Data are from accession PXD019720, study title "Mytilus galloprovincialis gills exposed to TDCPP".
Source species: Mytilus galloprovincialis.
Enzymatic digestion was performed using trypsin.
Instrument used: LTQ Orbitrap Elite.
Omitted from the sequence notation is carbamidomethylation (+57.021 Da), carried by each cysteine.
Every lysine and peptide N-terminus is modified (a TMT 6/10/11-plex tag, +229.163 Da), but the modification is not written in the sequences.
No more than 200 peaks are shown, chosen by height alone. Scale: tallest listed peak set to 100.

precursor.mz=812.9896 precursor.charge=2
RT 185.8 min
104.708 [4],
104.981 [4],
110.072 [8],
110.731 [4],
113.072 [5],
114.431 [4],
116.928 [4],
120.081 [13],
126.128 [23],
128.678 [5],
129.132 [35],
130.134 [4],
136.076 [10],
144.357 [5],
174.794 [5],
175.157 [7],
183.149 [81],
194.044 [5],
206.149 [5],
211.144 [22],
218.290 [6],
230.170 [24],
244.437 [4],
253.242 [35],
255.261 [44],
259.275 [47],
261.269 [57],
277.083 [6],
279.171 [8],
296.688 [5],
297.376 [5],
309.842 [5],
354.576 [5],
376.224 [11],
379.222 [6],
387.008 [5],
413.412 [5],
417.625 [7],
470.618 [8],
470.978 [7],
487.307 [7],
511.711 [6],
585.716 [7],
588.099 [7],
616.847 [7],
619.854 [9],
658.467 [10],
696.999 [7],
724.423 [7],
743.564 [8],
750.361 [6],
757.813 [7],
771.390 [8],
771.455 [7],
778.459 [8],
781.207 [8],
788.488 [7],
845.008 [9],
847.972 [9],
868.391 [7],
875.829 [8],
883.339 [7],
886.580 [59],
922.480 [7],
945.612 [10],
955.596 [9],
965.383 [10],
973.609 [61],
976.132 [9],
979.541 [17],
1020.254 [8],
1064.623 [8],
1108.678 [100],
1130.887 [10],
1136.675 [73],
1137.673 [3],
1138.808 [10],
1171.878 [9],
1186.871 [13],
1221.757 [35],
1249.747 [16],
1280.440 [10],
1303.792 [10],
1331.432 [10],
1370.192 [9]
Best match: AKIDSYIPIF
Probability correct: 0.99
Other candidates: none found
Mods: only the fixed ones
Formula: C73[13C]8H127N13[15N]2O19
Theoretical neutral mass: 1623.9642 Da
Error: +0.3 ppm
Share of listed intensity explained: 42%
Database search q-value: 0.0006
Source protein: V-type proton ATPase subunit (MGAL_10B042945, A0A8B6G7D2)
Residues: 342-351
Order not fixed by the main ion series: A1-K2, I3-D4, I9-F10
Labelled peaks: 1108.68 a6; 1136.68 b6; 973.61 b5; 886.58 b4; 1221.76 a7; 129.13 reporter ion; 230.17 intact tag; 126.13 reporter ion; 1249.75 b7; 120.08 immonium F; 376.22 y3; 945.61 a5; 136.08 immonium Y; 658.47 b2; 955.60 b5-H2O; 279.17 y2; 487.31 b5²⁺; 130.13 reporter ion; 1137.67 b6 13C